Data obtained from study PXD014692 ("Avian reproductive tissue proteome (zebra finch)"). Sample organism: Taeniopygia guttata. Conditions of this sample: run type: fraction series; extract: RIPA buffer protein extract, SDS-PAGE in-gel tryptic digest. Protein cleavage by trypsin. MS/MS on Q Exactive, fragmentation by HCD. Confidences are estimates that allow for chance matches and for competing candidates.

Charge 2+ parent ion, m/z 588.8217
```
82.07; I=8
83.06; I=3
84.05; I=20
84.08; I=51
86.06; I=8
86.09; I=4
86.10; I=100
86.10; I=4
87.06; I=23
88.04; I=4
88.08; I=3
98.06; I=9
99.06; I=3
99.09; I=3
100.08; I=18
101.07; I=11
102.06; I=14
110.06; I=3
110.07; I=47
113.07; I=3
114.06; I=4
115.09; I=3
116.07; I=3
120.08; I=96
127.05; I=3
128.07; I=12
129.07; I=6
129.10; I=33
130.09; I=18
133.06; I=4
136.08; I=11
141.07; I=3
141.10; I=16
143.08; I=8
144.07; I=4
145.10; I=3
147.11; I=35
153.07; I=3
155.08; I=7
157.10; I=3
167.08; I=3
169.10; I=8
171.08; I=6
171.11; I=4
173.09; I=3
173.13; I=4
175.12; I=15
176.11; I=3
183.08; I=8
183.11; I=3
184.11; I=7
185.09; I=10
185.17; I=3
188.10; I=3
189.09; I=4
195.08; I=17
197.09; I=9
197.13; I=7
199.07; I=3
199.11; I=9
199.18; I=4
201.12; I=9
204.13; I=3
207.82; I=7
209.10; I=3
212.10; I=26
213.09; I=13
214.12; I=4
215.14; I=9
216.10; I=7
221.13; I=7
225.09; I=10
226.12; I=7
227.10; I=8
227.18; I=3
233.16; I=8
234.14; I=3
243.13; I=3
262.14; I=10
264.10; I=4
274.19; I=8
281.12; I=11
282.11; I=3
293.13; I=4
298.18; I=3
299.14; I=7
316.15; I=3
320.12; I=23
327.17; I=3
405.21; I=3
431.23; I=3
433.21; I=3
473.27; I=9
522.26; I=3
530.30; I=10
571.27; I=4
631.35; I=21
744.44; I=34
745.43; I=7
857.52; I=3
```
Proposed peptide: GDFILTVQQR [0.99]
Molecular formula: C52H85N15O16; Calculated monoisotopic mass: 1175.6299 Da; Explained intensity: 33%; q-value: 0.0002; Measured neutral mass: 1175.629 Da; Residues the ladder does not order: G1-F3
Ion assignments: 84.05 Imm-Q-NH3, 86.10 Imm-L/I, 88.04 Imm-D, 101.07 Imm-Q, 120.08 Imm-F, 175.12 y1, 320.12 b3, 405.21 a4, 431.23 y3, 433.21 b4, 530.30 y4, 631.35 y5, 744.44 y6, 857.52 y7